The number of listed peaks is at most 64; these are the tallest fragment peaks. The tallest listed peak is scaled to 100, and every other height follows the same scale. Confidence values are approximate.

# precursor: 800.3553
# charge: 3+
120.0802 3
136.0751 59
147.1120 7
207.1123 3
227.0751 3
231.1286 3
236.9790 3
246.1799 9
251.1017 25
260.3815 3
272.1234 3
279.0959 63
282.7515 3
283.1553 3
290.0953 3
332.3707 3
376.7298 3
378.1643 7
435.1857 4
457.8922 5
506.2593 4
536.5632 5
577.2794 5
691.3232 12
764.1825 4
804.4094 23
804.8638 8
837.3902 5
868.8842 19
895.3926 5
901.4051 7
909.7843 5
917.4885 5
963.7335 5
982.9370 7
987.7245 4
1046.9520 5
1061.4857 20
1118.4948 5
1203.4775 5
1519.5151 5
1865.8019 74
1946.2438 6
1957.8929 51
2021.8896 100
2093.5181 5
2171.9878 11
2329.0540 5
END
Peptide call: YDVGVEEAGEYTM[Oxidation]ILNSDEVK, carrying a sodium ion in place of a proton (+21.982 Da) at an undetermined site [good, 90%]
Assigned peaks: 136.0751 [imm. Y]; 147.1120 [y(1)]; 246.1799 [y(2)]; 251.1017 [a(2)]; 272.1234 [int DVG]; 279.0959 [b(2)]; 378.1643 [b(3)]; 435.1857 [b(4)]; 577.2794 [y(5)]; 691.3232 [y(6)]; 804.4094 [y(7)]; 868.8842 [y(15)^2+]; 917.4885 [y(8)]; 982.9370 [y(17)^2+]; 1118.4948 [y(20)^2+]; 1865.8019 [y(16)]; 1957.8929 [y(18)-CH4SO]; 2021.8896 [y(18)]; 2171.9878 [y(20)-CH4SO]

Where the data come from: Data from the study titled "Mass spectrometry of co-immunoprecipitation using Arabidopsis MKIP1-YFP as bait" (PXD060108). Taxon: Arabidopsis thaliana. Recorded for this sample: strain: Col-0; extract: anti-YFP co-immunoprecipitate. Enzyme: trypsin. Run on Q Exactive. Processing: isotope clusters collapsed and converted to charge 1; other peaks left as measured.